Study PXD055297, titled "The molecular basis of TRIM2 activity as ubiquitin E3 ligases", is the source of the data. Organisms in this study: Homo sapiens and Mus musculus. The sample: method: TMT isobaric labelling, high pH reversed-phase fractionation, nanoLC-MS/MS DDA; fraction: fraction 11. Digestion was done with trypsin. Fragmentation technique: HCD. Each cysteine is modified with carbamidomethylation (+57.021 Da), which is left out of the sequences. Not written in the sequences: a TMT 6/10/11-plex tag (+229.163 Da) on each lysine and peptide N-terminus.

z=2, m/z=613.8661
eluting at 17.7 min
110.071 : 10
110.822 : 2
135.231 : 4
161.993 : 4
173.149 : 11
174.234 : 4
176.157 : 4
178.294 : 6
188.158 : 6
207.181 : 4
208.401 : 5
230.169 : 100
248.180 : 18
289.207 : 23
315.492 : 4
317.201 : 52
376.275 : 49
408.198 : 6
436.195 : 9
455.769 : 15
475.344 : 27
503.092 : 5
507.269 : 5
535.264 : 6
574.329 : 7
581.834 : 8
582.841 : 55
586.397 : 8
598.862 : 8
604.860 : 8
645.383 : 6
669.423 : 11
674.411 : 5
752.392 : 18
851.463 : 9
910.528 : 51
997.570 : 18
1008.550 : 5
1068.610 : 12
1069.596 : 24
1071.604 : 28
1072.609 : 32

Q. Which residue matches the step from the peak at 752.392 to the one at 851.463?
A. The residue mass of valine (V) is 99.068, which matches the gap of 99.071.

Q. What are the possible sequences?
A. SPGSGHVK [very likely, 85%]

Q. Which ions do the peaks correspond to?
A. {"376.275": "y(1)", "475.344": "y(2)", "669.423": "y(4)", "910.528": "y(7)", "455.769": "y(7)++", "317.201": "b(1)", "752.392": "b(6)", "851.463": "b(7)", "289.207": "a(1)", "604.860": "p-H2O++", "436.195": "internal PGSGH", "535.264": "internal PGSGHV", "110.071": "H immonium", "230.169": "whole tag"}